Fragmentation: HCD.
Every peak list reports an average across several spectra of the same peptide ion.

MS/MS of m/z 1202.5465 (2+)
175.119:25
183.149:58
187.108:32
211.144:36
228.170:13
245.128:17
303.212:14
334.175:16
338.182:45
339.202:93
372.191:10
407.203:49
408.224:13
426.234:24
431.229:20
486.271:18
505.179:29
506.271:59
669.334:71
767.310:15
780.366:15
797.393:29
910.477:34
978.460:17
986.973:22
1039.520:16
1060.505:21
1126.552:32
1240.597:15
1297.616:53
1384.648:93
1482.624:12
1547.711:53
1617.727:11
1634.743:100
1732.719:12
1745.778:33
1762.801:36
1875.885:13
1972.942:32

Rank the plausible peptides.
SVFPIQSYSGNSELQYVS[Phospho]YR (confidence 99%)

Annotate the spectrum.
ion	m/z
y(1) +R	175.119
y(2) +Y	338.182
y(3) +S[Phospho]	505.179
y(5) +YV	767.310
y(12)	1482.624
y(14) +SY	1732.719
b(2) +SV	187.108
b(3) +F	334.175
b(4) +P	431.229
y(3)-H3PO4	407.203
y(4)-H3PO4	506.271
y(5)-H3PO4	669.334
y(6)-H3PO4	797.393
y(7)-H3PO4	910.477
y(8)-H3PO4	1039.520
y(9)-H3PO4	1126.552
y(10)-H3PO4	1240.597
y(11)-H3PO4	1297.616
y(12)-H3PO4	1384.648
y(13)-H3PO4	1547.711
y(14)-H3PO4	1634.743
y(15)-H3PO4	1762.801
y(16)-H3PO4	1875.885
y(17)-H3PO4	1972.942
y(17)-H3PO4++	986.973
y(18)-H3PO4++	1060.505
internal PI-CO	183.149
internal PI	211.144
internal FP	245.128
internal PIQ	339.202
internal PIQS	426.234
internal FPIQ	486.271

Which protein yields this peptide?
DNA-directed RNA polymerase subunit beta (rpoB, P0A8V2), residues 55 to 74.

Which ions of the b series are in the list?
b2, b3 and b4.

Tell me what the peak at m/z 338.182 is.
m/z 338.182, ion y(2), the last 2 residues (YR), charge 1+.